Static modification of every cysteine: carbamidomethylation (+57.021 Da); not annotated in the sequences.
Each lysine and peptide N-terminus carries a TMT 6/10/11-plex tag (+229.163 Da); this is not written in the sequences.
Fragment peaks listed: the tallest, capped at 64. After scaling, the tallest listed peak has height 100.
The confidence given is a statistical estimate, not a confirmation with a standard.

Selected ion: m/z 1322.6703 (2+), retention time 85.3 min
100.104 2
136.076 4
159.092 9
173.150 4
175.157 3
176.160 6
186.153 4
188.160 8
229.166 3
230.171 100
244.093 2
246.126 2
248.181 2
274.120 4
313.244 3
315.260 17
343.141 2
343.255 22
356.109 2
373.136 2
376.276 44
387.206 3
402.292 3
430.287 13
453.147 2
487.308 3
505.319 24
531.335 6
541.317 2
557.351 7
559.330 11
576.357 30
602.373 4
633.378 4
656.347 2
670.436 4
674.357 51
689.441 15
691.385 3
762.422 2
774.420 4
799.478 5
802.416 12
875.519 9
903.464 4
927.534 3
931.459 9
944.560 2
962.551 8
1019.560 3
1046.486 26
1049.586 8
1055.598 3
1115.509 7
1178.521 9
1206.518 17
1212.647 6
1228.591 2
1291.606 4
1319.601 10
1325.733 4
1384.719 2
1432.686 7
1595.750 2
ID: LSEDQEDCILYSSWLAEK, probability 99%
Modified residues: only the fixed ones
Theoretical neutral mass: 2643.3144 Da
Bonds covered: 17 of 17
From protein: Murinoglobulin-1 (Mug1, P28665)
Residues: 627-644
Protein's organism: Mus musculus
Neutral mass: 2643.326 Da
Order not shown by the fragments: none
Labelled peaks:
- 376.276: y1
- 505.319: y2
- 576.357: y3
- 689.441: y4
- 875.519: y5
- 962.551: y6
- 1049.586: y7
- 1212.647: y8
- 1325.733: y9
- 343.255: b1
- 430.287: b2
- 559.330: b3
- 674.357: b4
- 802.416: b5
- 931.459: b6
- 1046.486: b7
- 1206.518: b8
- 1319.601: b9
- 1432.686: b10
- 1595.750: b11
- 487.308: y2-H2O
- 541.317: b3-H2O
- 656.347: b4-H2O
- 315.260: a1
- 402.292: a2
- 531.335: a3
- 774.420: a5
- 903.464: a6
- 1178.521: a8
- 1291.606: a9
- 244.093: int DQ
- 246.126: int CI-CO
- 274.120: int CI
- 373.136: int EDQ
- 387.206: int CIL
- 136.076: immonium Y
- 159.092: immonium W
- 230.171: tag ion

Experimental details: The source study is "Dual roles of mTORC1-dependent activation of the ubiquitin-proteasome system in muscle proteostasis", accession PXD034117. Taxonomy: Mus musculus. Recorded for this sample: material: skeletal muscle. For digestion, trypsin was used. Data acquired on Q Exactive HF.